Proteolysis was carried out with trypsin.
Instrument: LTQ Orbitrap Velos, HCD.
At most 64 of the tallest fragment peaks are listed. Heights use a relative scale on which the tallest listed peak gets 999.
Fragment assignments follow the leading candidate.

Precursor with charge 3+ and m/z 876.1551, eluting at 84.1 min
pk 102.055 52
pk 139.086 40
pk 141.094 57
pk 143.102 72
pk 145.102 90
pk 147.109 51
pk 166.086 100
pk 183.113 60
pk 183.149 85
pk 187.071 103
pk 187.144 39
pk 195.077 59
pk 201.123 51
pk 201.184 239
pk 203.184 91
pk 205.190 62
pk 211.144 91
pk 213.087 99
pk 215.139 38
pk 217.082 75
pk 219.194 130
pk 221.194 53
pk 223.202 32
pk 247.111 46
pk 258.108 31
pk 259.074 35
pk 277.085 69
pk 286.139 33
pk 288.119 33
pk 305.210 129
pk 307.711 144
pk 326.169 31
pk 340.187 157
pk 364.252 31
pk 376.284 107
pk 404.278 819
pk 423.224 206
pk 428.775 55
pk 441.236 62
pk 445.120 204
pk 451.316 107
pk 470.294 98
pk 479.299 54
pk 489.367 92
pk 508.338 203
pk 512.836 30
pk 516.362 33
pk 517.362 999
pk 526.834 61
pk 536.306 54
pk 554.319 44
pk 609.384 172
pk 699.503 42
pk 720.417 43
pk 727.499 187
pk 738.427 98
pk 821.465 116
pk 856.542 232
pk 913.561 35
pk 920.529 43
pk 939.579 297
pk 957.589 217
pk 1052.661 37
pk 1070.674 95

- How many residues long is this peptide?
  Its length is 19 residues.

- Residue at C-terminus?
  K, lysine.

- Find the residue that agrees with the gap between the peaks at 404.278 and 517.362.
  The residue matching the gap of 113.084 is leucine or isoleucine (L/I), residue mass 113.084.

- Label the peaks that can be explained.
  517.36: b2
404.28: b1
939.58: b6-H2O
856.54: b5
957.59: b6
508.34: y2
727.50: b4
609.38: y3
340.19: int(PLE)
305.21: whole tag
821.47: y5-CH4SO
376.28: a1
451.32: y1
187.07: int(DA)
738.43: y4
1070.67: b7
489.37: a2
211.14: int(LP)
183.15: int(LP-CO)
217.08: int(TD)
277.09: int(M[Oxidation]E)
441.24: int(PLET)
183.11: int(VT-H2O)
102.06: E immonium
201.12: int(VT)
247.11: int(VM[Oxidation])
554.32: int(PLETL)
920.53: y6-CH4SO
720.42: y4-H2O
699.50: a4
187.14: int(TL-CO)
215.14: int(TL)
1052.66: b7-H2O
259.07: int(M[Oxidation]E-H2O)
288.12: int(TDA)
286.14: int(GEV)
258.11: int(AGE)

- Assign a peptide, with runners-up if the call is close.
  [iTRAQ8plex]-VLPLETLVTDAGEVM[Oxidation]ETGK[iTRAQ8plex]
Confidence: confident

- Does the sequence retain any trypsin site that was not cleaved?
  None.

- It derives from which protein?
  Stalled ribosome sensor GCN1 (Gcn1, F1LRI5, Rattus norvegicus), residues 617 to 635.

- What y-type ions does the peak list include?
  y1, y2, y3 and y4.

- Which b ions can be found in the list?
  b1, b2, b4, b5, b6 and b7.